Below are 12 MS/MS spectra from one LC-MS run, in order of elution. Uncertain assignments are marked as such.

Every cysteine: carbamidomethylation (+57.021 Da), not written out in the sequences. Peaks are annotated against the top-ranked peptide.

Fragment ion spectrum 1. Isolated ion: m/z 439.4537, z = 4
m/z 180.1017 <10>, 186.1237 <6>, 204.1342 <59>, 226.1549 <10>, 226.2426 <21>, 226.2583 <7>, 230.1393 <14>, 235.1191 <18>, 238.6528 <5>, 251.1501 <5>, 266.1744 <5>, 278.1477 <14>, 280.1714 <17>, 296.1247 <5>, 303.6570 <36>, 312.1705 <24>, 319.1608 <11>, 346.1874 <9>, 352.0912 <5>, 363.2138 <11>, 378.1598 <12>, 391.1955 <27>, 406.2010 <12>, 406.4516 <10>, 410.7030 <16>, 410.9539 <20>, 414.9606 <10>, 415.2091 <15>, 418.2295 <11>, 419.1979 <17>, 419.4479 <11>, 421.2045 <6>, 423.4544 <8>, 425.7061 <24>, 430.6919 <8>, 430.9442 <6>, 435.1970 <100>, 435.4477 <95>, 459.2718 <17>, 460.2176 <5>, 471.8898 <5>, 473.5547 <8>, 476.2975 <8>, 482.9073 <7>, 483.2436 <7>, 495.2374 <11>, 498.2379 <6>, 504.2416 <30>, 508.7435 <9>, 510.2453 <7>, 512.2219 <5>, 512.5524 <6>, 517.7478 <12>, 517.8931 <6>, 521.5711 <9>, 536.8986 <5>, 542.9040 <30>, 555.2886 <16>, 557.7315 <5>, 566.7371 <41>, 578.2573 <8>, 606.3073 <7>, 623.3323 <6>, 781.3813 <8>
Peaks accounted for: y2 +GK (204.1342); y3 +D (319.1608); y4 +V (418.2295); y5 +H (555.2886); y5++ (278.1477); y7 +PE (781.3813); y7++ (391.1955); y10++ +PSS(+79.97) (566.7371); y10+++ (378.1598); y14+++ (542.9040); b2 +KP (226.1549); b3 +H (363.2138); b4 +L (476.2975); b4++ (238.6528); b5 +M(+15.99) (623.3323); b5++ (312.1705); b13+++ (517.8931); b14+++ +G (536.8986); y2-H2O (186.1237); y8-H3PO4++ (425.7061); y10-H3PO4++ (517.7478); y10-H2O++ (557.7315); b3-NH3 (346.1874); b4-NH3 (459.2718); b4-NH3++ (230.1393); b5-NH3 (606.3073); b5-NH3++ (303.6570); precursor-H3PO4++++ (414.9606); precursor-CH4SO++++ (423.4544); precursor-NH3++++ (435.1970); int PH (235.1191); int HL (251.1501); int PSS(+79.97) (352.0912); int PHLM(+15.99) (495.2374); int PEHVD (578.2573); precursor-H3PO4++++ isotope (415.2091); precursor-NH3++++ isotope (435.4477)
Likeliest peptide: KPHLM(+15.99)PSS(+79.97)PEHVDGK
Confidence: 0.98
PTMs: oxidation on M5 and phosphorylation on S8 | Molecular formula: C72H116N21O26PS | Share of listed intensity explained: 72% | Bond coverage: 11 of 14

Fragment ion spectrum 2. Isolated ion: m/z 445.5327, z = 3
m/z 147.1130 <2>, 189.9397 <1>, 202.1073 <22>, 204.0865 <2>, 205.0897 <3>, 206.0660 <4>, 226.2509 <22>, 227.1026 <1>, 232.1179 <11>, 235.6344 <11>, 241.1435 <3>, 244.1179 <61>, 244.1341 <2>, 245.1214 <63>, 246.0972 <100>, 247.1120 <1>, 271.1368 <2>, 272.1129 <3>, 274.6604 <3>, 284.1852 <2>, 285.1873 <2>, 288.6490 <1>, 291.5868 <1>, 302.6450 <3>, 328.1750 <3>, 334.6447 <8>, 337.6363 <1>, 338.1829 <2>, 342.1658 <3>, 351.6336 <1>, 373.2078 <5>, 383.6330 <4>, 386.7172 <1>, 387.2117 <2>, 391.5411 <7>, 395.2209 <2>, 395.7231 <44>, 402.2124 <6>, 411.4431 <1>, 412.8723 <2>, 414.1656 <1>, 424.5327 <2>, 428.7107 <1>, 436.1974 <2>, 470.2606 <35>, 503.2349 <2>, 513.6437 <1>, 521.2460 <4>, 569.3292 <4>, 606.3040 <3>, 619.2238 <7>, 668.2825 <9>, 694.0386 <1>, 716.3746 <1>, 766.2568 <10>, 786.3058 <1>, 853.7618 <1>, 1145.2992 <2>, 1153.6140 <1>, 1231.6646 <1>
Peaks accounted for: y1 +K (147.1130); y3 +PE (373.2078); y4 +P (470.2606); y4++ (235.6344); y5 +V (569.3292); b6 (619.2238); b7 +M(+15.99) (766.2568); b7++ (383.6330); y8-H3PO4++ (428.7107); b6-H3PO4 (521.2460); b7-H3PO4 (668.2825); b7-H3PO4++ (334.6447); precursor-H3PO4+++ (412.8723)
Likeliest peptide: SVHGS(+79.97)AM(+15.99)VPPEK
Confidence: 0.65
Also possible: S(+79.97)VHGSAM(+15.99)VPPEK [0.30]
The doubt is over which residue is modified.
From protein: Monosaccharide-sensing protein 1 (MSSP1, Q96290) | Species: Arabidopsis thaliana

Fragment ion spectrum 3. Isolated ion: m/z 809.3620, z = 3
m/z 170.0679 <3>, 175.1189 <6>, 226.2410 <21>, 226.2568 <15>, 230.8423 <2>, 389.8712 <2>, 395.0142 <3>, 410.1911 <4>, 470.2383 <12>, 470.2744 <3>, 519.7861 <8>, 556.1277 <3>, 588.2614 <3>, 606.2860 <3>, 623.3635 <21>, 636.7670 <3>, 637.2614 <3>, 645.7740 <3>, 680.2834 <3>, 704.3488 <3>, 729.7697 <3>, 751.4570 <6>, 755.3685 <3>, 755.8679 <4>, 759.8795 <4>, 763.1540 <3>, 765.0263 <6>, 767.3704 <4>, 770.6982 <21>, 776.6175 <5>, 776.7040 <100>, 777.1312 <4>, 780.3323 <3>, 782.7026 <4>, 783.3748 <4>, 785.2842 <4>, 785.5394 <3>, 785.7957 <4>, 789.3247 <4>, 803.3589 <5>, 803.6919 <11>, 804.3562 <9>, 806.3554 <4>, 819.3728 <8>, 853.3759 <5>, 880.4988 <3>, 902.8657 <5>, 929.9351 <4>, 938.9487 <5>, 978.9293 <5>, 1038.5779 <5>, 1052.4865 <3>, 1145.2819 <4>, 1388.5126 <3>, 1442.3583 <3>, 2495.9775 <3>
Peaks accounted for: y1 +R (175.1189); y5 (623.3635); y6 +K (751.4570); y7 +E (880.4988); y9 +SA (1038.5779); y9++ (519.7861); y14++ (804.3562); y17++ +PHD (978.9293); b4 (470.2383); b6 +PH (704.3488); b7 +D (819.3728); b7++ (410.1911); b12 (1388.5126); y14-H3PO4++ (755.3685); y17-H3PO4++ (929.9351); b11-H3PO4++ (588.2614); b12-H3PO4++ (645.7740); b13-NH3++ (729.7697); b15-H3PO4++ (789.3247); b16-H3PO4++ (853.3759); precursor-H3PO4+++ (776.7040); precursor-H2O+++ (803.3589); precursor-NH3+++ (803.6919); y14-H3PO4++ isotope (755.8679)
Likeliest peptide: RSPEPHDSS(+79.97)EADSAEKPTHIR
Confidence: 0.50
Also possible: RSPEPHDS(+79.97)SEADSAEKPTHIR [0.40]
The doubt is over which residue is modified.

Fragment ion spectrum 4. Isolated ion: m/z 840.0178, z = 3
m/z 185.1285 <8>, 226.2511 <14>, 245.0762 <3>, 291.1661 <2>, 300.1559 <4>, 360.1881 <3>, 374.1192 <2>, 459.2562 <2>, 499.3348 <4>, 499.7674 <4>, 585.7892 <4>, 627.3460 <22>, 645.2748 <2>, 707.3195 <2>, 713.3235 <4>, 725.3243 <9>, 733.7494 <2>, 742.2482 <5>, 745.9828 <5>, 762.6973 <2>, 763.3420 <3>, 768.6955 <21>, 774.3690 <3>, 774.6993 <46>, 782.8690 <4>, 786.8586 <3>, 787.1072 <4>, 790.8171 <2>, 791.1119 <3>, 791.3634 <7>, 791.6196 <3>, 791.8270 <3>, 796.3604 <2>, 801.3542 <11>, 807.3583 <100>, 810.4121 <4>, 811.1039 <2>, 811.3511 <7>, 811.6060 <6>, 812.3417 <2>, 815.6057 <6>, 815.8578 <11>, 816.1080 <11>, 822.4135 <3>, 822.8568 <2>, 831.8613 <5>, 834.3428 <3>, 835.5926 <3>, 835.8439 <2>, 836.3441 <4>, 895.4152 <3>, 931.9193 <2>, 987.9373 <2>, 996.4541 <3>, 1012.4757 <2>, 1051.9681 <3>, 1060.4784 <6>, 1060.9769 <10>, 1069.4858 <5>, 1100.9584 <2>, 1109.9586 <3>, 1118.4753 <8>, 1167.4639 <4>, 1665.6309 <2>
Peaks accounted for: y3 +SGK (291.1661); y7 (725.3243); y20++ (1109.9586); y21++ +D (1167.4639); b2 +AI (185.1285); b3 +D (300.1559); b6 +EES (645.2748); b8 +LH (895.4152); b9 +T (996.4541); b15 (1665.6309); y4-H3PO4 (360.1881); y5-H3PO4 (459.2562); y7-H3PO4 (627.3460); y7-H2O (707.3195); y10-H3PO4++ (499.7674); y12-H3PO4++ (585.7892); y16-H3PO4++ (831.8613); y18-H3PO4++ (931.9193); y21-H3PO4++ (1118.4753); precursor-H3PO4+++ (807.3583); precursor-NH3+++ (834.3428); int DE (245.0762); int DEE (374.1192)
Likeliest peptide: AIDEESLHTSS(+79.97)GDNEKPAVS(+79.97)SGK
Confidence: 0.30
Also possible: AIDEESLHTS(+79.97)SGDNEKPAVS(+79.97)SGK [0.30]; AIDEESLHT(+79.97)SSGDNEKPAVS(+79.97)SGK [0.25]
The doubt is over which residue is modified.

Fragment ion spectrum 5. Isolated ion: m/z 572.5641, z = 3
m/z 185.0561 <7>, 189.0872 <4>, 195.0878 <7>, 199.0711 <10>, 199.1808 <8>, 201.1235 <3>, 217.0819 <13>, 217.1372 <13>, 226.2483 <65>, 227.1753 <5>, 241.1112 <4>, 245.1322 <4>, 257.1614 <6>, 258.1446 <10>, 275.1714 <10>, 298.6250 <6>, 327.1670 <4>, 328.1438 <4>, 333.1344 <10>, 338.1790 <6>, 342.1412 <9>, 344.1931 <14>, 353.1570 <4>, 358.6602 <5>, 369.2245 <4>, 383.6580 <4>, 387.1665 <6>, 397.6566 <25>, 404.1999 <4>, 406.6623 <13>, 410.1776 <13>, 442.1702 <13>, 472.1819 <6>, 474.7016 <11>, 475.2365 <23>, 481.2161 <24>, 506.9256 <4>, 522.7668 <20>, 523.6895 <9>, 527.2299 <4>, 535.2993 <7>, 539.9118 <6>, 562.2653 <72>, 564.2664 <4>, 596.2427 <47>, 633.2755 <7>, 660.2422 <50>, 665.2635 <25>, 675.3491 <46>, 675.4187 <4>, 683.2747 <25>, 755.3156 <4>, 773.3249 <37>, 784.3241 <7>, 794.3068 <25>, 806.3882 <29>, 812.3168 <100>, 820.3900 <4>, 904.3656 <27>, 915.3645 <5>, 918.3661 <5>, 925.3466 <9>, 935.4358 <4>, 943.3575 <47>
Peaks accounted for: y2 +QK (275.1714); y3 +S(+79.97) (442.1702); y5 +SM (660.2422); y6 +L (773.3249); y6++ (387.1665); y7 +M (904.3656); b2 +HG (195.0878); b4 +SA (353.1570); b5 +G (410.1776); b6 +A (481.2161); b6++ (241.1112); b7 +D (596.2427); b7++ (298.6250); b8 +S (683.2747); b8++ (342.1412); b9 +E (812.3168); b9++ (406.6623); b10 +M (943.3575); b10++ (472.1819); y2-H2O (257.1614); y2-NH3 (258.1446); y3-H3PO4 (344.1931); y4-H3PO4 (475.2365); y5-H3PO4 (562.2653); y6-H3PO4 (675.3491); y6-H2O (755.3156); y6-H3PO4++ (338.1790); y7-H3PO4 (806.3882); y8-H3PO4 (935.4358); y12-H3PO4++ (633.2755); b8-H2O (665.2635); b8-H2O++ (333.1344); b9-H2O (794.3068); b9-H2O++ (397.6566); b10-H2O (925.3466); a9 (784.3241); a10 (915.3645); int SE-CO (189.0872); int SE-H2O (199.0711); int LS (201.1235); int SE (217.0819); int ML-CO (217.1372); int ML (245.1322)
Likeliest peptide: HGSAGADSEMLSMS(+79.97)QK
Confidence: 0.99
PTMs: phosphorylation on S14 | Molecular formula: C64H107N20O29PS2 | Share of listed intensity explained: 82% | Bond coverage: 11 of 15

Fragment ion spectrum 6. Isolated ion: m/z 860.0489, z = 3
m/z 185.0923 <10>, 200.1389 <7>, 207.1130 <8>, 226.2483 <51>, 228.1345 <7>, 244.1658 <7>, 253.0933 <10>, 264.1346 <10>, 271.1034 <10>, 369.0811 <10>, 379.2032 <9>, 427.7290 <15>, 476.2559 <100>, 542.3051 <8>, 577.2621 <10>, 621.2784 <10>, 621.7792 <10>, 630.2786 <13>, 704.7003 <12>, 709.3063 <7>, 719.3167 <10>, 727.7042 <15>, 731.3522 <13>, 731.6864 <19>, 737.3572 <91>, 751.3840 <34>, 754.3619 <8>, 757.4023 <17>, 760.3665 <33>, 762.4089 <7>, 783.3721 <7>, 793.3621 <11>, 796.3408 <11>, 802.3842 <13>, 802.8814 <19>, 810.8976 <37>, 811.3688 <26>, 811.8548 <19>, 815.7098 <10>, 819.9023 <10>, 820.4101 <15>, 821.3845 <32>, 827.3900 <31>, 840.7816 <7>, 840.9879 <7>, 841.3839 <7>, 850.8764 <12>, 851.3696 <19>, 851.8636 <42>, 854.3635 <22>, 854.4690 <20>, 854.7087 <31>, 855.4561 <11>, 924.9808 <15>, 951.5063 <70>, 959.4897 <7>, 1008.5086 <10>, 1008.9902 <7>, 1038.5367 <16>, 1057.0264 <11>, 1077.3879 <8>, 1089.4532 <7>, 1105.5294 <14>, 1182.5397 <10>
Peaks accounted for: y6 (757.4023); y6++ (379.2032); y7++ +P (427.7290); y8 +P (951.5063); y8++ (476.2559); y9 +S (1038.5367); y14++ (751.3840); y15++ +H (819.9023); y17++ +PL (924.9808); y20++ +PPS(+79.97) (1105.5294); y20+++ (737.3572); b3 +NSS(+79.97) (369.0811); b9 (1077.3879); y15-H2O++ (810.8976); y18-H3PO4++ (959.4897); b3-H3PO4 (271.1034); precursor-H3PO4+++ (827.3900); precursor-NH3+++ (854.3635); int PPS(+79.97)PLH (709.3063); y15++ isotope (820.4101)
Likeliest peptide: NSS(+79.97)PPS(+79.97)PLHPAASHSPPPPQPYR
Confidence: 0.65
Also possible: NS(+79.97)SPPS(+79.97)PLHPAASHSPPPPQPYR [0.25]
The doubt is over which residue is modified.

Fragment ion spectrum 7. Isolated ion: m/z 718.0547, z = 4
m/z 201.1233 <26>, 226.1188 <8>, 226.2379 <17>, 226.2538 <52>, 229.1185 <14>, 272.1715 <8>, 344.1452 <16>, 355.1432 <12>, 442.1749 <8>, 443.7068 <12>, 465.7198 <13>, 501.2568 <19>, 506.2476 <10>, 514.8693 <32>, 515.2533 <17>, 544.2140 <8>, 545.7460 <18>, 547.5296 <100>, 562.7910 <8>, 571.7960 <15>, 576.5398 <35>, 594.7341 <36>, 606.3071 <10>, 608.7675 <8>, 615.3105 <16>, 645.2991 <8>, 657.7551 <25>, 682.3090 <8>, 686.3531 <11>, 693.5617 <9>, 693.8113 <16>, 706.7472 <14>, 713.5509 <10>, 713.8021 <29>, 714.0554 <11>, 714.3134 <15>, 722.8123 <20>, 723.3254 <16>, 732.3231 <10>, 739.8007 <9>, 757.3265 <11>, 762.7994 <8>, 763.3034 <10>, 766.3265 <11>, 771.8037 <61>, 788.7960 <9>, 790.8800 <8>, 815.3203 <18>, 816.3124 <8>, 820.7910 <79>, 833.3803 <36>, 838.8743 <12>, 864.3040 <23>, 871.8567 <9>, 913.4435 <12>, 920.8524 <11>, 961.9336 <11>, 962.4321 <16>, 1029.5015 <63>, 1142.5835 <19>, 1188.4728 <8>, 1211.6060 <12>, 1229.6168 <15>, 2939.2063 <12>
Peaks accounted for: y10++ (594.7341); y12++ +GS(+79.97) (706.7472); y14++ +PM (820.7910); y14+++ (547.5296); y15++ +S (864.3040); y15+++ (576.5398); y16++ +L (920.8524); b6 (645.2991); b8 +ST (833.3803); b9++ +P (465.7198); b10 +V (1029.5015); b10++ (515.2533); b11 +L (1142.5835); b11++ (571.7960); b12 +S (1229.6168); b12++ (615.3105); y10-H3PO4++ (545.7460); y12-H3PO4++ (657.7551); y14-H3PO4++ (771.8037); y14-CH4SO++ (788.7960); y15-H3PO4++ (815.3203); y16-H3PO4++ (871.8567); b10-H2O++ (506.2476); b11-H2O++ (562.7910); b12-H2O (1211.6060); b12-H2O++ (606.3071); precursor-H3PO4++++ (693.5617); precursor-H2O++++ (713.5509); int LS (201.1233); precursor-H3PO4++++ isotope (693.8113); precursor-H2O++++ isotope (713.8021); precursor-H2O++++ 2nd isotope (714.0554)
Likeliest peptide: TATSFHSTPVLSPMGS(+79.97)PPHSHSS(+79.97)M(+15.99)GR
Confidence: 0.40
Also possible: TATSFHSTPVLSPMGS(+79.97)PPHSHS(+79.97)SM(+15.99)GR [0.30]; TATSFHSTPVLSPMGS(+79.97)PPHS(+79.97)HSSM(+15.99)GR [0.20]
The doubt is over which residue is modified.

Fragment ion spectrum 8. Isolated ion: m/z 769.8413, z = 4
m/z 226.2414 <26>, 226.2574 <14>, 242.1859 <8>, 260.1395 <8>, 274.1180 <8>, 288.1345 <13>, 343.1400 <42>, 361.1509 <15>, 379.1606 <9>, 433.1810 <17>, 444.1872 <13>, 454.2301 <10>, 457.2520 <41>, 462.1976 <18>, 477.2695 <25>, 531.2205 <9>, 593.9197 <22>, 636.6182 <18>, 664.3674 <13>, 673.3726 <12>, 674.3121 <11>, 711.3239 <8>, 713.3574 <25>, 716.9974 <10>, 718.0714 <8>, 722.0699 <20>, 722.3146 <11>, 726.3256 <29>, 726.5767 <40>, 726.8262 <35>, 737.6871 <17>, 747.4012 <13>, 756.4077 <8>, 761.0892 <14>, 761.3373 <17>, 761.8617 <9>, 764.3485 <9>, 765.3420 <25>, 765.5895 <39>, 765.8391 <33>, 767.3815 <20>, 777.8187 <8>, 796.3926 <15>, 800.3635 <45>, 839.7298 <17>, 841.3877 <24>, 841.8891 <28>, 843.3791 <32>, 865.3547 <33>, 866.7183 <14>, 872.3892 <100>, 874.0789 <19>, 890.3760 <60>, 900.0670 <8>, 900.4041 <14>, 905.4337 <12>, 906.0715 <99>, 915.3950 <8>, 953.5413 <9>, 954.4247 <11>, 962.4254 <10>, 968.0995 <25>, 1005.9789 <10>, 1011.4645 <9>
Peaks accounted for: y4 (457.2520); y8 (865.3547); y8++ (433.1810); y15++ (777.8187); y17++ +PQ (890.3760); y17+++ (593.9197); y18++ +K (954.4247); y18+++ (636.6182); y19+++ +L (674.3121); y20+++ +Q (716.9974); y22+++ +SY (800.3635); y23+++ +E (843.3791); y24+++ +S (872.3892); y25+++ +T (906.0715); y26++++ +W (726.3256); b3 +SSW (361.1509); b4 +T (462.1976); b13++ (761.8617); y8-H3PO4 (767.3815); y17-H3PO4++ (841.3877); y18-H3PO4++ (905.4337); b3-H2O (343.1400); b4-H2O (444.1872); b5-H2O (531.2205); precursor-H2O++++ (765.3420); precursor-NH3++++ (765.5895); int LK (242.1859); int WT-CO (260.1395); int SW (274.1180); int WT (288.1345); int SYQ (379.1606); y26++++ isotope (726.5767); y26++++ 2nd isotope (726.8262); precursor-NH3++++ isotope (765.8391); y17-H3PO4++ isotope (841.8891)
Likeliest peptide: SSWTSESYQLKPQSSFSGSHPSGS(+79.97)PNAR
Confidence: 0.75
Also possible: SSWTSESYQLKPQSSFSGSHPS(+79.97)GSPNAR [0.15]
The doubt is over which residue is modified.

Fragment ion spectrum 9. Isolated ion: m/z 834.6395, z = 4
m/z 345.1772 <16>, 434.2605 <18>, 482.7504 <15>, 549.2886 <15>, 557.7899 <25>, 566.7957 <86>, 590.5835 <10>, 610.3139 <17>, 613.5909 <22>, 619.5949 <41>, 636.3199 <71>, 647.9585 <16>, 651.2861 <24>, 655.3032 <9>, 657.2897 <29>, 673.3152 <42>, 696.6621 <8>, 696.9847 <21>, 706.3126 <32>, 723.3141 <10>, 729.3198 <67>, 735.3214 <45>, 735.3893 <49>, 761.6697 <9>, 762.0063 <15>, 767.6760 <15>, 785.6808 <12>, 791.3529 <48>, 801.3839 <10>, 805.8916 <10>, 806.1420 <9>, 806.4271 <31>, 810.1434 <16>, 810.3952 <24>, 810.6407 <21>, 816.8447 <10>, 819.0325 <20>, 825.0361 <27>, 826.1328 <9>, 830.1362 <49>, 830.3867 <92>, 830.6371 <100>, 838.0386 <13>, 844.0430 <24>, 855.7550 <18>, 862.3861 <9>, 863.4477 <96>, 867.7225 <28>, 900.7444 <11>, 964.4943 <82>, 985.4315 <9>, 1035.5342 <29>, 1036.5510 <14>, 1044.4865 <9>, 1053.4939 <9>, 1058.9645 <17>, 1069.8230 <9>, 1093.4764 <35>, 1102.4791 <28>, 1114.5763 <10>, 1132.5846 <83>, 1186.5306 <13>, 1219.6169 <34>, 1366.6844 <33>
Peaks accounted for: y4 (434.2605); y5 +D (549.2886); y6 +S (636.3199); y7 +V (735.3893); y8 +A (806.4271); y9 +G (863.4477); y10 +T (964.4943); y10++ (482.7504); y11 +A (1035.5342); y12 +P (1132.5846); y12++ (566.7957); y13 +S (1219.6169); y13++ (610.3139); y14 +F (1366.6844); y25+++ (855.7550); y31+++ (1069.8230); b3 +KTD (345.1772); b15++ (816.8447); b16+++ +H (590.5835); b17+++ +S (619.5949); b18++ +I (985.4315); b18+++ (657.2897); b19++ +F (1058.9645); b19+++ (706.3126); b20++ +S (1102.4791); b20+++ (735.3214); b21+++ +P (767.6760); b22++ +A (1186.5306); b22+++ (791.3529); b23+++ +T (825.0361); b24+++ +G (844.0430); b25+++ +A (867.7225); b26+++ +V (900.7444); y12-H2O (1114.5763); y12-H2O++ (557.7899); b7-H3PO4 (673.3152); b20-H3PO4++ (1053.4939); b20-H2O++ (1093.4764); precursor-H3PO4++++ (810.1434); precursor-H2O++++ (830.1362); precursor-NH3++++ (830.3867); precursor-H3PO4++++ isotope (810.3952); precursor-H3PO4++++ 2nd isotope (810.6407); precursor-NH3++++ isotope (830.6371)
Likeliest peptide: KTDGSTT(+79.97)PAYAHGQHHSIFSPATGAVSDSSLK
Confidence: 0.40
Also possible: KTDGS(+79.97)TTPAYAHGQHHSIFSPATGAVSDSSLK [0.30]; KTDGST(+79.97)TPAYAHGQHHSIFSPATGAVSDSSLK [0.15]
The doubt is over which residue is modified.
From protein: Phosphoenolpyruvate carboxykinase (ATP) 1 (PCK1, Q9T074) | Species: Arabidopsis thaliana

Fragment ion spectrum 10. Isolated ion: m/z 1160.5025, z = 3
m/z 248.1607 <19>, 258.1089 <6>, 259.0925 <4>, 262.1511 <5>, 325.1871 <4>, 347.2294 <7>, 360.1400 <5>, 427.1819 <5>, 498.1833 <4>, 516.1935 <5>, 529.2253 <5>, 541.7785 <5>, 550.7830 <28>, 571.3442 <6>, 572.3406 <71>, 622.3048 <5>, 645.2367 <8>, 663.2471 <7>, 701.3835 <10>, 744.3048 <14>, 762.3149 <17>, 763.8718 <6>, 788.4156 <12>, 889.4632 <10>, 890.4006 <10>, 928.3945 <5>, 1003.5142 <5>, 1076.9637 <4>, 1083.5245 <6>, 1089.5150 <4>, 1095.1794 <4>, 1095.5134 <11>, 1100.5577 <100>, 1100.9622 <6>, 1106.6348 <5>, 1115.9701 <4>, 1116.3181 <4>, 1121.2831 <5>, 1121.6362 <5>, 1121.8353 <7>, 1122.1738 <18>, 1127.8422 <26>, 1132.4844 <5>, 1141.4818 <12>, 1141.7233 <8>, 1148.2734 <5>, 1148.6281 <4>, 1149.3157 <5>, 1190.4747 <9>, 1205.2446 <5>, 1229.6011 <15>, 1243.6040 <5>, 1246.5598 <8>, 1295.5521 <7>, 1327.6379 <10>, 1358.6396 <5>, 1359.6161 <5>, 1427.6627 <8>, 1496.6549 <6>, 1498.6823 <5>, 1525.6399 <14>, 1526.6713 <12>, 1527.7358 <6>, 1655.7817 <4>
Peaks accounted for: y2 +TK (248.1607); y3 +V (347.2294); y5 +PQ (572.3406); y6 +E (701.3835); y7 +S (788.4156); y8 +T (889.4632); y9 +N (1003.5142); y10 +P (1100.5577); y10++ (550.7830); y11 +E (1229.6011); y12 +E (1358.6396); y13 +S(+79.97) (1525.6399); y23++ (1295.5521); b6 (663.2471); b7 +V (762.3149); b14 (1496.6549); b17++ +TEE (928.3945); b21++ (1190.4747); y10-NH3 (1083.5245); y10-H2O++ (541.7785); y13-H3PO4 (1427.6627); y14-H3PO4++ (763.8718); y15-H3PO4 (1655.7817); y23-H3PO4++ (1246.5598); b5-H2O (516.1935); b6-H2O (645.2367); b7-H2O (744.3048); b13-H3PO4 (1327.6379); b20-H3PO4++ (1076.9637); b21-H3PO4++ (1141.4818); precursor-H3PO4+++ (1127.8422); int EE (259.0925); int PQV (325.1871); int TEE (360.1400); int PNTSE (529.2253)
Likeliest peptide: ESSTEEVKPSAS(+79.97)IATEEVS(+79.97)EEPNTSEPQVTK
Confidence: 0.50
Also possible: ESSTEEVKPS(+79.97)ASIATEEVS(+79.97)EEPNTSEPQVTK [0.45]
The doubt is over which residue is modified.

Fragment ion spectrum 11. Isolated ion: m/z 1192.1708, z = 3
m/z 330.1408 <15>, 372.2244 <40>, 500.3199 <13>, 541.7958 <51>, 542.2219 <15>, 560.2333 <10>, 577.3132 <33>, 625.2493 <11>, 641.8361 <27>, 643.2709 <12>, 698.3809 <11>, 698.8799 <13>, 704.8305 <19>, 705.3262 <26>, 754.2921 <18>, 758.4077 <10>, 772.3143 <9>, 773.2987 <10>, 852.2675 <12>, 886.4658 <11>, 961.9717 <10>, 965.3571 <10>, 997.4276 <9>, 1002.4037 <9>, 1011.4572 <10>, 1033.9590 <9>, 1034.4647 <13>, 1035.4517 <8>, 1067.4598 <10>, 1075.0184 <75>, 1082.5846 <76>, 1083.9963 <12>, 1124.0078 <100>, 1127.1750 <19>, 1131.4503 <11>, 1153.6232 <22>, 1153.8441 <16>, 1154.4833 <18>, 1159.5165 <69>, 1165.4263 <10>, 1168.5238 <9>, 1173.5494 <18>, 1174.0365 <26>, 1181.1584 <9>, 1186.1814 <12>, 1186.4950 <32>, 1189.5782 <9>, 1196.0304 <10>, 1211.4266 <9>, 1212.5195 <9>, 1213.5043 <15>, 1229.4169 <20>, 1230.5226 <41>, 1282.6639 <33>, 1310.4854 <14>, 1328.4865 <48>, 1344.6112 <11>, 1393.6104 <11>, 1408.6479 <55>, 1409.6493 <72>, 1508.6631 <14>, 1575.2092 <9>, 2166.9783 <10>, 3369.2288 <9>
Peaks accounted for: y3 +PQK (372.2244); y4 +K (500.3199); y6 +EE (758.4077); y7 +Q (886.4658); y9 +PV (1082.5846); y9++ (541.7958); y10 +A (1153.6232); y10++ (577.3132); y11 +E (1282.6639); y11++ (641.8361); y12++ +I (698.3809); y19++ (1124.0078); y20++ +V (1173.5494); b4 (330.1408); b6 +TE (560.2333); b11 (1229.4169); b12 +V (1328.4865); y17-H3PO4++ (961.9717); y19-H3PO4++ (1075.0184); b6-H2O (542.2219); b7-H2O (643.2709); b8-H2O (772.3143); b8-NH3 (773.2987); b10-H3PO4 (1002.4037); b11-H3PO4 (1131.4503); b12-H3PO4 (1230.5226); b12-H2O (1310.4854); precursor-H3PO4+++ (1159.5165); precursor-NH3+++ (1186.4950); y12++ isotope (698.8799)
Likeliest peptide: TGGNTETET(+79.97)EEVPEAS(+79.97)EEEIEAPVQEEKPQK
Confidence: 0.80
Also possible: TGGNTET(+79.97)ETEEVPEAS(+79.97)EEEIEAPVQEEKPQK [0.10]
The doubt is over which residue is modified.

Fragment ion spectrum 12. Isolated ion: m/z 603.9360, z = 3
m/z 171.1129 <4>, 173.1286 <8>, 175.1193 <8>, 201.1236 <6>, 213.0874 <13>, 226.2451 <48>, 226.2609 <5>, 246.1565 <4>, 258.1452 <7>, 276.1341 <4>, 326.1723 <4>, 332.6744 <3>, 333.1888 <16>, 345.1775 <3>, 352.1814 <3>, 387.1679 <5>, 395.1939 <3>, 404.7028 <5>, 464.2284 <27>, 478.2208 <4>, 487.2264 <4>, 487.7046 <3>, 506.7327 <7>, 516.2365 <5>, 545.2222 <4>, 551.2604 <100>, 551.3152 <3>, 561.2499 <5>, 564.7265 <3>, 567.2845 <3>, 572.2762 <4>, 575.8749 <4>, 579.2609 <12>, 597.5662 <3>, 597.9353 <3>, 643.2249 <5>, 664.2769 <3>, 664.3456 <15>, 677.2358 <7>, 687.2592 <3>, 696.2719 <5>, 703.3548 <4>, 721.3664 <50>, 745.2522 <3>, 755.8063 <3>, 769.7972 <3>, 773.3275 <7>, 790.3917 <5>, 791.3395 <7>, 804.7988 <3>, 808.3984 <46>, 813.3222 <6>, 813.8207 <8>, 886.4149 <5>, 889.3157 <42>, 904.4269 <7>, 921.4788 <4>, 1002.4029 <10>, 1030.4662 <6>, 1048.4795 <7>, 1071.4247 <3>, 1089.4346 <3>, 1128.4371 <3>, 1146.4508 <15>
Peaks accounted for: y1 +R (175.1193); y2 +A (246.1565); y3 +S (333.1888); y4 +M (464.2284); y5 +S (551.2604); y5++ (276.1341); y6 +L (664.3456); y6++ (332.6744); y7 +G (721.3664); y8 +S (808.3984); y8++ (404.7028); y9 +I (921.4788); y11++ +PD (567.2845); b5 (677.2358); b7 +PD (889.3157); b8 +I (1002.4029); b9 +S (1089.4346); b9++ (545.2222); b10 +G (1146.4508); y7-H2O (703.3548); y7-H2O++ (352.1814); y8-H2O (790.3917); b5-H3PO4 (579.2609); b7-H3PO4 (791.3395); b8-H3PO4 (904.4269); b9-H2O (1071.4247); b10-H3PO4 (1048.4795); b10-H2O (1128.4371); b10-H2O++ (564.7265); precursor-H2O+++ (597.9353); int GL (171.1129); int IS-CO (173.1286); int IS (201.1236); int PD (213.0874); int ISG (258.1452); int PDI (326.1723); int SGLS (345.1775)
Likeliest peptide: KYSS(+79.97)MPDISGLSMSAR
Confidence: 0.60
Also possible: KYS(+79.97)SMPDISGLSMSAR [0.40]
The doubt is over which residue is modified.

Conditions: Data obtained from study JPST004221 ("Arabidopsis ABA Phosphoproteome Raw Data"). Organism(s): Arabidopsis thaliana. Experimental condition: strain: Col-0; genotype: wild type; material: root; treatment: abscisic acid (ABA); dose: 50 µM; time: 0 min; extract: phosphopeptide enrichment (HAMMOC). Proteolytic enzyme: trypsin. The instrument was Q Exactive, and the fragmentation method was HCD.